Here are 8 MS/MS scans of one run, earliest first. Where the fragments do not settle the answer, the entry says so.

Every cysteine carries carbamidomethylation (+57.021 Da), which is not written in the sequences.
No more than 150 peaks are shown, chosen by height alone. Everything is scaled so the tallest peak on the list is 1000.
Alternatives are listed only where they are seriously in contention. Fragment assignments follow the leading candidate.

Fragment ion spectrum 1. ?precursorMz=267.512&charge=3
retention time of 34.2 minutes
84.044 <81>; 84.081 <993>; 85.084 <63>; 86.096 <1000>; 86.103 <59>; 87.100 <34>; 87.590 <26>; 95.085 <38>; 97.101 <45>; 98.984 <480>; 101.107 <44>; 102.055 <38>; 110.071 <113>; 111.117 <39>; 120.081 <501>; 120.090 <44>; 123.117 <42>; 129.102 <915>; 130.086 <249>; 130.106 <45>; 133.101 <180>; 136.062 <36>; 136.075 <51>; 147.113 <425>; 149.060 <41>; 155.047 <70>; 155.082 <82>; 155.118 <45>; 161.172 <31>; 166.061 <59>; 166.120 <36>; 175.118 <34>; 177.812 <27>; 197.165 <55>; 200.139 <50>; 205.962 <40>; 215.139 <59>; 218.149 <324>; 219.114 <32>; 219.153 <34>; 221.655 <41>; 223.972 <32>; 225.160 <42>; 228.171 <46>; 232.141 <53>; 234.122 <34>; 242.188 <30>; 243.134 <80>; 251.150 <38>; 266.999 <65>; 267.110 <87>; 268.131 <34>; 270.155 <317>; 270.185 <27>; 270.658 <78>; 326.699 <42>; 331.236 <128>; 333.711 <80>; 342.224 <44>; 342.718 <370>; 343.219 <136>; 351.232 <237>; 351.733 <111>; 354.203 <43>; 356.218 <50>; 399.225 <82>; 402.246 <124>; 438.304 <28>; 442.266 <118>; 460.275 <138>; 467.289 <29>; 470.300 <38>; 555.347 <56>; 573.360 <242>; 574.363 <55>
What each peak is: y1 at 147.113 | y2 at 218.149 | y3 at 331.236 | y3 2+ at 166.120 | y4 at 460.275 | y5 at 573.360 | y6 2+ at 351.232 | b2 at 228.171 | b4 at 470.300 | y1-H2O at 129.102 | y1-NH3 at 130.086 | y2-H2O at 200.139 | y4-H2O at 442.266 | y5-H2O at 555.347 | y6-H2O 2+ at 342.224 | y6-NH3 2+ at 342.718 | int LEL at 356.218 | imm. E-H2O at 84.044 | imm. K-NH3 at 84.081 | imm. L/I at 86.096 | imm. K at 101.107 | imm. E at 102.055 | imm. K-NH3 isotope at 85.084 | imm. L/I isotope at 87.100 | y1-H2O isotope at 130.106 | y2 isotope at 219.153 | y6-NH3 2+ isotope at 343.219 | y6 2+ isotope at 351.733 | y5 isotope at 574.363
Top candidate: VKLELAK, probability 95%
Explained intensity: 63%

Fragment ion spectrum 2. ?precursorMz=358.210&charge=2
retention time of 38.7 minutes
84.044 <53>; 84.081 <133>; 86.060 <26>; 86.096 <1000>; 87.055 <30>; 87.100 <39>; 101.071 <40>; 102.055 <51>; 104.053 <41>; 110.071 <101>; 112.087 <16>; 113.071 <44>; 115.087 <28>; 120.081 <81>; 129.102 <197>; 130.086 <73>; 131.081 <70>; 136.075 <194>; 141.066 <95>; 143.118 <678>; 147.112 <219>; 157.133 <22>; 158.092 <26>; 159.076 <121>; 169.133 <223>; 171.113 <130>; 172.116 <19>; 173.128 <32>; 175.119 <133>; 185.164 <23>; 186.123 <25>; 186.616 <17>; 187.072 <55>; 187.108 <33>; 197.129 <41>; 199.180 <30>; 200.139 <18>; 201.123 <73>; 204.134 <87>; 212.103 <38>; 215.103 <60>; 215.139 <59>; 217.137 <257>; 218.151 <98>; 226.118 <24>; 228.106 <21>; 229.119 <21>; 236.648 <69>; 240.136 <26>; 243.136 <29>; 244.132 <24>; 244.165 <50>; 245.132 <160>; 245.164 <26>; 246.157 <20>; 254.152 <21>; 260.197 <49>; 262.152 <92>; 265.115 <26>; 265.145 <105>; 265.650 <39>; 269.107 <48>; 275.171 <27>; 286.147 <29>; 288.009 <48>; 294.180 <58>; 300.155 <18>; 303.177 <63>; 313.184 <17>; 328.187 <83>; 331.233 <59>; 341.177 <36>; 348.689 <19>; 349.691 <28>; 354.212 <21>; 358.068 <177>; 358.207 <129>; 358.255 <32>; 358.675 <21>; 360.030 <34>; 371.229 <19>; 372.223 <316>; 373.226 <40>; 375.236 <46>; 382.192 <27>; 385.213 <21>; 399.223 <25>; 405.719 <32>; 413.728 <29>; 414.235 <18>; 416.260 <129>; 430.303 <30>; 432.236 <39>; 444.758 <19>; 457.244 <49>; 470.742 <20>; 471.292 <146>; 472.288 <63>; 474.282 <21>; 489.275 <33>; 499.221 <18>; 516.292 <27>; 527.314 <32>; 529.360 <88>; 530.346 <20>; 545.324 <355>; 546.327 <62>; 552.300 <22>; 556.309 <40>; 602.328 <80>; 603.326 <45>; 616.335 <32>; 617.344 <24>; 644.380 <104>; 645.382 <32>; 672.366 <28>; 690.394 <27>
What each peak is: y1 at 147.112 | y2 at 204.134 | y3 at 275.171 | y4 at 372.223 | y4 2+ at 186.616 | y5 at 471.292 | y6 at 602.328 | b2 at 245.132 | y1-H2O at 129.102 | y1-NH3 at 130.086 | y2-H2O at 186.123 | y2-NH3 at 187.108 | y4-H2O at 354.212 | a2 at 217.137 | int PAG at 226.118 | imm. K-NH3 at 84.081 | imm. L/I at 86.096 | imm. M at 104.053 | imm. L/I isotope at 87.100 | y4 isotope at 373.226 | y6 isotope at 603.326
Top candidate: LMVPAGK, probability 95%
Explained intensity: 34%

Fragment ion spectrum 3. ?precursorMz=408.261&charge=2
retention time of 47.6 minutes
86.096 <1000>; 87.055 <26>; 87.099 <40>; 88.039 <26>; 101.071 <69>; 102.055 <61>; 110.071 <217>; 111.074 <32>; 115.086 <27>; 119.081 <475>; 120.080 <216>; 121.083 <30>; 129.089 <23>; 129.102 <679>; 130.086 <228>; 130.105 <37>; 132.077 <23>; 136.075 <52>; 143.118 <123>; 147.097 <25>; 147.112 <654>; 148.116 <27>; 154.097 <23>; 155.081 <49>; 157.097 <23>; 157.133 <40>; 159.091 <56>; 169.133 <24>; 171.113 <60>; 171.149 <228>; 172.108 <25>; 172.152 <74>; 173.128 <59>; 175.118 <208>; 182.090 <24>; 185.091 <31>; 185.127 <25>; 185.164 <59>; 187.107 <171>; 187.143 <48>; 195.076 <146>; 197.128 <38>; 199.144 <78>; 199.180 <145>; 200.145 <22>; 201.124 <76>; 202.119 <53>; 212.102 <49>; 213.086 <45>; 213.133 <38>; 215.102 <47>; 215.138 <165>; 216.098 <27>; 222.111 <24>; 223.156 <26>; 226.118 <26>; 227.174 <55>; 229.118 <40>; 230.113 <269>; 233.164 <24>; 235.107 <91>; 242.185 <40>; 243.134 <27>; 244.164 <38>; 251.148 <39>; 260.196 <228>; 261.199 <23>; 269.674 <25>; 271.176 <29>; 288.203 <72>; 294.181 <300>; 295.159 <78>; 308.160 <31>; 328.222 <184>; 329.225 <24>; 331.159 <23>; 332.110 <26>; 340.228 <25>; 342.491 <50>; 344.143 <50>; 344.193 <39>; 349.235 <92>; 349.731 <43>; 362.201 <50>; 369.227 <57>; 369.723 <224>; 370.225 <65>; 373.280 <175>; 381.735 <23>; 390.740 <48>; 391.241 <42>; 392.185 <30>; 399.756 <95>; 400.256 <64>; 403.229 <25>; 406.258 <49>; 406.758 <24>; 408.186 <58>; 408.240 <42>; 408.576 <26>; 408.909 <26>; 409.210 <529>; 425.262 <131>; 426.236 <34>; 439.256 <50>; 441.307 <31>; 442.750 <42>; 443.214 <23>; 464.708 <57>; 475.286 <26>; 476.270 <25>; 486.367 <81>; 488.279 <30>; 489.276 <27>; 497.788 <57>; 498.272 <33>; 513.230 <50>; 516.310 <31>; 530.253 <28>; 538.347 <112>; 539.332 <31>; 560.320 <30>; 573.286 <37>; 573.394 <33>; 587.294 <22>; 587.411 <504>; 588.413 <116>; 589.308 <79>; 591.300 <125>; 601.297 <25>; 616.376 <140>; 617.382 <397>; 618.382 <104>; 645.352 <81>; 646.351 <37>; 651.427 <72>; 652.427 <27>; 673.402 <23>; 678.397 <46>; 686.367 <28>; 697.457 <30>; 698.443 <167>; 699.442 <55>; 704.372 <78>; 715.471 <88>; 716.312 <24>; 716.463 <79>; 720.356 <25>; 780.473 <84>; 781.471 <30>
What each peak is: nothing assigned
Top candidate: none found

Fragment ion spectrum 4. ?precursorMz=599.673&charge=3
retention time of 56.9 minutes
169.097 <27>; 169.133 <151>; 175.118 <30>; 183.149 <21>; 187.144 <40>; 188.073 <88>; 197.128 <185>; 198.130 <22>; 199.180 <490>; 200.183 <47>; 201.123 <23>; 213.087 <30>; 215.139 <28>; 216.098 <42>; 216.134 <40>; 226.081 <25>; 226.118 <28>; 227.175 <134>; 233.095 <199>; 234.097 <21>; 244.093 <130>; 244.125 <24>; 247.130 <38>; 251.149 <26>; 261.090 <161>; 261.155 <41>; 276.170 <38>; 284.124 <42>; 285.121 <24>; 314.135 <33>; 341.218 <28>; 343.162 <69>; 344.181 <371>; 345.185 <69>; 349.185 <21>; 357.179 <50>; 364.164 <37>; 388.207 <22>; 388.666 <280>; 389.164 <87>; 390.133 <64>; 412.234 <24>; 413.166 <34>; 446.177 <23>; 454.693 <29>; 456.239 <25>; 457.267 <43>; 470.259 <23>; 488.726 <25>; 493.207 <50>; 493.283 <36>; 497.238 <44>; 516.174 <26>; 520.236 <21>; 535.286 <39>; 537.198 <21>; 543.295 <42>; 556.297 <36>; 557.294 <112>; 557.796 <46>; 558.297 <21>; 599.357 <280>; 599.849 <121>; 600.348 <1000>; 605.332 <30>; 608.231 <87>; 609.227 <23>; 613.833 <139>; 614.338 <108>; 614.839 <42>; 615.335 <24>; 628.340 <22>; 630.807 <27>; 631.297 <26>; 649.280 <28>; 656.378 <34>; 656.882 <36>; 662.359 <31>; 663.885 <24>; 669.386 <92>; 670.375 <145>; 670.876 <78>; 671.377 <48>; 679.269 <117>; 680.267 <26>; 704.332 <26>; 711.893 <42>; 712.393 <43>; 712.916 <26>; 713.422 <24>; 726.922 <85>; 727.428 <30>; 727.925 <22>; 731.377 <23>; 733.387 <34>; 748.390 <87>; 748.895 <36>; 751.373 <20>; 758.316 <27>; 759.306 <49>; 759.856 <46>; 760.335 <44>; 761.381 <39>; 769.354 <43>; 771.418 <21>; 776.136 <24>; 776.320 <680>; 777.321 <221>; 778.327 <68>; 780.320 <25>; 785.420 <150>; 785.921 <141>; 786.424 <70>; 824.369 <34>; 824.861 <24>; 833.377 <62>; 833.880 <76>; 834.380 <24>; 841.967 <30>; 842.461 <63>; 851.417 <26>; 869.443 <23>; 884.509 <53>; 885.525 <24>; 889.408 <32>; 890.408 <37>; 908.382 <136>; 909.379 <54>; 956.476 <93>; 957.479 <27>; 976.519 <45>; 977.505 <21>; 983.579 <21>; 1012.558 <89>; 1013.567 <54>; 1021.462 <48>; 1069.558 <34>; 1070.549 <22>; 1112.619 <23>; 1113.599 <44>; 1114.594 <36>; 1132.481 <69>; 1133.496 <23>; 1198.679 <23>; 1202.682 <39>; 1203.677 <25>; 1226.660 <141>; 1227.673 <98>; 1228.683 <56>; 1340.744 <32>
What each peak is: nothing assigned
Top candidate: unidentified

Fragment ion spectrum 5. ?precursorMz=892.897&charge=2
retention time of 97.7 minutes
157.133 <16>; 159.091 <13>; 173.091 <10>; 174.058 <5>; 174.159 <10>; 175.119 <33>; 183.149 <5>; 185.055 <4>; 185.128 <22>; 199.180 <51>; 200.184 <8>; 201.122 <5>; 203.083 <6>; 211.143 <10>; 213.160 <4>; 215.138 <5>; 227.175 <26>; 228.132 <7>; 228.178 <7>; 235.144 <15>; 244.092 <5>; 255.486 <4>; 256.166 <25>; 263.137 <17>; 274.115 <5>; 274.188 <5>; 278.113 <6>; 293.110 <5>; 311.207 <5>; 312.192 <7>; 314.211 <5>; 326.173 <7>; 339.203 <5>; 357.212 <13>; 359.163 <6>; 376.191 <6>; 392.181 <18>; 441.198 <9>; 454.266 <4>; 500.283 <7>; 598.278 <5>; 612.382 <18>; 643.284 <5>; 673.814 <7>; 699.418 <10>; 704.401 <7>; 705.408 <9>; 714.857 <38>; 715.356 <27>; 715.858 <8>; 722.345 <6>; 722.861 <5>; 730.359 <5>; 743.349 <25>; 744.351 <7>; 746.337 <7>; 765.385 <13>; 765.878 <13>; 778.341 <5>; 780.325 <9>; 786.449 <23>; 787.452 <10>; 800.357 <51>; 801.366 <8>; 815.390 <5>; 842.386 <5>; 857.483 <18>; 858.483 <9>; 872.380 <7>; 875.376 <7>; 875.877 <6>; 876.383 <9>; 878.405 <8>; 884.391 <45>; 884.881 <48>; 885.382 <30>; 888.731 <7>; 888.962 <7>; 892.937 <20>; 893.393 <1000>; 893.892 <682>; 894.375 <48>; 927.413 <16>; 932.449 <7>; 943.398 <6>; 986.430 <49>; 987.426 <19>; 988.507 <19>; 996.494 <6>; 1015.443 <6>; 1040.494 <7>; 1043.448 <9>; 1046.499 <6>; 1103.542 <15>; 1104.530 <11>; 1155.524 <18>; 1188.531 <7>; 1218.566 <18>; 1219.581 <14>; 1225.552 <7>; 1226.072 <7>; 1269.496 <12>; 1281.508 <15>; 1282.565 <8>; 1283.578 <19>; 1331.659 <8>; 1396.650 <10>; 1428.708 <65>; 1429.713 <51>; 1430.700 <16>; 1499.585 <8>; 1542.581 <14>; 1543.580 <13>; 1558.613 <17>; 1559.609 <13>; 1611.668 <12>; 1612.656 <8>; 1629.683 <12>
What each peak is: nothing assigned
Top candidate: not identified

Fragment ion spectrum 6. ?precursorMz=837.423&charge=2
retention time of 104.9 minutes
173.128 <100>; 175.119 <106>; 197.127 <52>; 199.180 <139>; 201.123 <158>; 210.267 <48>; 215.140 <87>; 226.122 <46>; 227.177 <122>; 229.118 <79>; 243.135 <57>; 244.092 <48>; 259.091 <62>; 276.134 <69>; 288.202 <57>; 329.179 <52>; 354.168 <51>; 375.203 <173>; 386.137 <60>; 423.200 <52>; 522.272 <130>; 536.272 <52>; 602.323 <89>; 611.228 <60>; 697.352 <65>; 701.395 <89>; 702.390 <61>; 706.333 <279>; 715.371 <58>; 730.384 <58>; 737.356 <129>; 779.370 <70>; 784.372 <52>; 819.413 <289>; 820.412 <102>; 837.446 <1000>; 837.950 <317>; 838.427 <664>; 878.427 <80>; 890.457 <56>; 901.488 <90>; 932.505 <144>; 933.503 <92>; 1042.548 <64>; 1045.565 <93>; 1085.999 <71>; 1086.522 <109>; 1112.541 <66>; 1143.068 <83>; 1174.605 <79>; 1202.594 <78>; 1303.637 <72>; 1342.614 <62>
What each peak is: nothing assigned
Top candidate: unknown

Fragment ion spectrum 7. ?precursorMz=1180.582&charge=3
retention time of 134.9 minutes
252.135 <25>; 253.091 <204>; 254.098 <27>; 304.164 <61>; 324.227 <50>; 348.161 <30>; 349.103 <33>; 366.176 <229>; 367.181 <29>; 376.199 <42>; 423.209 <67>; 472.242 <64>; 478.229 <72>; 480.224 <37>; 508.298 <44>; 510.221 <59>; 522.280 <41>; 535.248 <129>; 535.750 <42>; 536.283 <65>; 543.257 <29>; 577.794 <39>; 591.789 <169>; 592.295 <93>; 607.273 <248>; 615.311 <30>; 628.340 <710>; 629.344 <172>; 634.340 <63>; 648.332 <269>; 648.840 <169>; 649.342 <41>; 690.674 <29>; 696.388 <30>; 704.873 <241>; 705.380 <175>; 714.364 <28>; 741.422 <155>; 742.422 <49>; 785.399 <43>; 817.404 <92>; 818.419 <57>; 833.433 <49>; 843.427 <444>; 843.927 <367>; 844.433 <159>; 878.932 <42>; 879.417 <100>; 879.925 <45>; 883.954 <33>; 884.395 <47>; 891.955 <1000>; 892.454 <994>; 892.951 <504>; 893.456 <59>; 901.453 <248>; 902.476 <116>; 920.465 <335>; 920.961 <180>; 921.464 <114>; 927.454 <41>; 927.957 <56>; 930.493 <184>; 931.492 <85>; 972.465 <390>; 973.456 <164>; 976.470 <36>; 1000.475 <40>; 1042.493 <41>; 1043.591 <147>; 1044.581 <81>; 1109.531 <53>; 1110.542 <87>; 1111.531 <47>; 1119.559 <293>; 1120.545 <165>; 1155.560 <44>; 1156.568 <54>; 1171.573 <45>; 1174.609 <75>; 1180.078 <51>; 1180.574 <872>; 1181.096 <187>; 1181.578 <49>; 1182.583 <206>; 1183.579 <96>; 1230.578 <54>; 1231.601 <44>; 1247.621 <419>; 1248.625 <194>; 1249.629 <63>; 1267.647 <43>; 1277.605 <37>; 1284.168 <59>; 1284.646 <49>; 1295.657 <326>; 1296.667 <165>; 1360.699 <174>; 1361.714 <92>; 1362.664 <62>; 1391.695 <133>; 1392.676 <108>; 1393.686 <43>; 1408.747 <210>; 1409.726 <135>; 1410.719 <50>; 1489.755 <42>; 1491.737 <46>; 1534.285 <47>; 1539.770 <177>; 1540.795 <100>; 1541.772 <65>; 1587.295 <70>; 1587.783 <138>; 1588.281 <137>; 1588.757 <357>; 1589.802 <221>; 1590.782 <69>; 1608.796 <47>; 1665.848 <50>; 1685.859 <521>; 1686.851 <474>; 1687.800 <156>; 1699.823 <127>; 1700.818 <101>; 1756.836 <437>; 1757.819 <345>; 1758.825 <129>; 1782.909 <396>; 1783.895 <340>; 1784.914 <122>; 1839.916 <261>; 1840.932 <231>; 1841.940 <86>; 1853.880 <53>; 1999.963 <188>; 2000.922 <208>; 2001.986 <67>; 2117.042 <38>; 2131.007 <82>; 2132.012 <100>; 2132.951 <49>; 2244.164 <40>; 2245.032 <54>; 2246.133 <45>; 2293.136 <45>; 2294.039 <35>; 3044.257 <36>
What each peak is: nothing assigned
Top candidate: no reliable match

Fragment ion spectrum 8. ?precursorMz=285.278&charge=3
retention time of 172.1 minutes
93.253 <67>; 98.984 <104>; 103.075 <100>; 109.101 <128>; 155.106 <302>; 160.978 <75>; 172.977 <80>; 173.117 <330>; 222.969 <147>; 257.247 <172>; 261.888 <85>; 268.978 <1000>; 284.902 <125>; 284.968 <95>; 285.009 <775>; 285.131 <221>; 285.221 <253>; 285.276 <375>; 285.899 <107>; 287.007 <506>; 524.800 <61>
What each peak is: nothing assigned
Top candidate: not identified

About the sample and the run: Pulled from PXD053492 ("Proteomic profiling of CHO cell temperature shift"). Species sampled: Cricetulus griseus. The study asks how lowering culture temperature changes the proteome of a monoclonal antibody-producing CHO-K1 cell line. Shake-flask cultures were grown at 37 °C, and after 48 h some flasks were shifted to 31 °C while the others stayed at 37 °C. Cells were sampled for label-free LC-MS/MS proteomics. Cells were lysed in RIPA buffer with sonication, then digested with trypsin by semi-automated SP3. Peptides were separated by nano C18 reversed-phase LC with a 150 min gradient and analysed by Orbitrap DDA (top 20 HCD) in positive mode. The sample: strain: CHO-K1 (monoclonal antibody producing); material: cells; medium: SFM-II; treatment: 37 °C (no shift). The digest was prepared with trypsin. Measured on Orbitrap Eclipse (HCD).